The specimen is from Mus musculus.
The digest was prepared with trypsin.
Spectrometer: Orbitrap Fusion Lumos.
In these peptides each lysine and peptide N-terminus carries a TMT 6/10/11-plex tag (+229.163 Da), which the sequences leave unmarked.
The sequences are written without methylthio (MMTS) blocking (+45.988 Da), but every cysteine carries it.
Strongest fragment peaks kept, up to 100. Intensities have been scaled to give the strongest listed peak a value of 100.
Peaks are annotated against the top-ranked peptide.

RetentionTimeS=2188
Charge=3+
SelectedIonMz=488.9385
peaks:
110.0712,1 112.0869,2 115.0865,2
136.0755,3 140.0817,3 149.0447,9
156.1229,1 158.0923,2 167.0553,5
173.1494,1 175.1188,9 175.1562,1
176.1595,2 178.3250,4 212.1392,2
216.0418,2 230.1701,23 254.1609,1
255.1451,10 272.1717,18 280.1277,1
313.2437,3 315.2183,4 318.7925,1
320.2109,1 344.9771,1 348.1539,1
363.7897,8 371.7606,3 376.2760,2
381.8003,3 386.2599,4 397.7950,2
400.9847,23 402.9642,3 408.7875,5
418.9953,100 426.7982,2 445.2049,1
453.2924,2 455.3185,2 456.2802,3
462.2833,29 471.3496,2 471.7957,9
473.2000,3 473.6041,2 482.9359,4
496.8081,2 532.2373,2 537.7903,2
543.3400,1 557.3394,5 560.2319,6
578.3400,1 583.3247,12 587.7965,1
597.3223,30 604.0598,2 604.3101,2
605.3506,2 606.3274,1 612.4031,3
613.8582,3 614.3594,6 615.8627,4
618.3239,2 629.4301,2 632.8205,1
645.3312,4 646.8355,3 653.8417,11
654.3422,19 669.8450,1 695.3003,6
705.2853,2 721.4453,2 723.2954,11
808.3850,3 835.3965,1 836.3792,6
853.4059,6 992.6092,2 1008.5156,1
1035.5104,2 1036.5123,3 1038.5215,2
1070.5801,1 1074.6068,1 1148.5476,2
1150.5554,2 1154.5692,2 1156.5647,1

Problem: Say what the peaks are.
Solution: {"175.12": "y(1)", "272.17": "y(2)", "629.43": "y(3)", "315.22": "y(3)(2+)", "371.76": "y(4)(2+)", "453.29": "y(5)(2+)", "992.61": "y(6)", "496.81": "y(6)(2+)", "473.20": "b(1)", "560.23": "b(2)", "723.30": "b(3)", "836.38": "b(4)", "597.32": "b(5)(2+)", "158.09": "y(1)-NH3", "254.16": "y(2)-H2O", "255.15": "y(2)-NH3", "612.40": "y(3)-NH3", "705.29": "b(3)-H2O", "445.20": "a(1)", "532.24": "a(2)", "695.30": "a(3)", "808.39": "a(4)", "456.28": "prec-H3PO4(3+)", "482.94": "prec-H2O(3+)", "721.45": "internal-SYLK", "112.09": "immonium R-NH3", "136.08": "immonium Y", "216.04": "immonium Y(ph)", "230.17": "cleaved tag"}

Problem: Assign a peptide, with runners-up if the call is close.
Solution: Y[+79.9663]SYLKPR
Assignment confidence: very high
Other candidates: none found

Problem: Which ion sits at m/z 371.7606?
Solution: mz=371.7606; ion=y(4)(2+); description=the last 4 residues (LKPR), charge 2+

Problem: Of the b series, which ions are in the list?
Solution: b1, b2, b3, b4 and b5.

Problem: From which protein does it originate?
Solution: ATP synthase F(0) complex subunit e, mitochondrial (Atp5me, Q06185), residues 30 to 36.

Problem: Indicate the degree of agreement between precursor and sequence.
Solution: The theoretical value, m/z 488.9387, yields a relative error of -0.5 ppm.